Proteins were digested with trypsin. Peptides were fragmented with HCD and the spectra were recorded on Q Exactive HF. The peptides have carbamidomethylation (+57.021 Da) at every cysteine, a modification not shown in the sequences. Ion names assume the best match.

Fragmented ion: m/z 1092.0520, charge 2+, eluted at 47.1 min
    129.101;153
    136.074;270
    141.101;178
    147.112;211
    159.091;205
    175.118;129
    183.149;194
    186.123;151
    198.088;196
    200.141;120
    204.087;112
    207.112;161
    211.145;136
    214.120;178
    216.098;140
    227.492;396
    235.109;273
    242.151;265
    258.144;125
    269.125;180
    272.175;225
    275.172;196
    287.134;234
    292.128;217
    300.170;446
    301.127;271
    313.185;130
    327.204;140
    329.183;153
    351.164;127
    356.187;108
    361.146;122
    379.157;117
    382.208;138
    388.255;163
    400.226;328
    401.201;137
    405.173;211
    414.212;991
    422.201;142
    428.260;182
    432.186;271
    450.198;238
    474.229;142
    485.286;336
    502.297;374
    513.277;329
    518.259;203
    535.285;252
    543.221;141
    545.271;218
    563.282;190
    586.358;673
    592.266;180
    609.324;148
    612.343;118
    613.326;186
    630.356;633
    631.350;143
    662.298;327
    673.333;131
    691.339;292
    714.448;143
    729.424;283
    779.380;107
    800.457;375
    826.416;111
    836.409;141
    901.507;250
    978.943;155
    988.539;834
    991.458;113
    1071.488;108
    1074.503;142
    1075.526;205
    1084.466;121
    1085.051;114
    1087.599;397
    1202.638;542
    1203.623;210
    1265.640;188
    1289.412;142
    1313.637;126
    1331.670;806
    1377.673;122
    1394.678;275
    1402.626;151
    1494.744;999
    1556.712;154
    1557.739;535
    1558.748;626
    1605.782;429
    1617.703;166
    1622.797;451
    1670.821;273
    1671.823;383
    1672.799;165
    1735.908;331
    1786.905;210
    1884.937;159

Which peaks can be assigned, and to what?
y1 +K (147.112); y5 (586.358); y6 +K (714.448); y10 (1265.640); y11 +E (1394.678); y12 +Y (1557.739); y12^2 (779.380); y13 +I (1670.821); b2 +IW (300.170); b3 +N (414.212); b4 +V (513.277); y1-H2O (129.101); a2 (272.175); a4 (485.286); Y immonium (136.074); W immonium (159.091); y12 iso1 (1558.748); y13 iso1 (1671.823)

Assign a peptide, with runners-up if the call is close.
IWNVIYEEN(deam)CFKPQTIK [85%] / something else [15%]

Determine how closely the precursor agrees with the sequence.
The expected m/z is 1092.0457, making the error +5.8 ppm.

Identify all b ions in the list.
b2, b3 and b4.

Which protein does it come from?
ERO1-like protein alpha (ERO1A, A5PJN2), residues 199 to 215.

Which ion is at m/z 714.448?
You are looking at y6 at m/z 714.448, which corresponds to the last 6 residues (KPQTIK), charge 1+.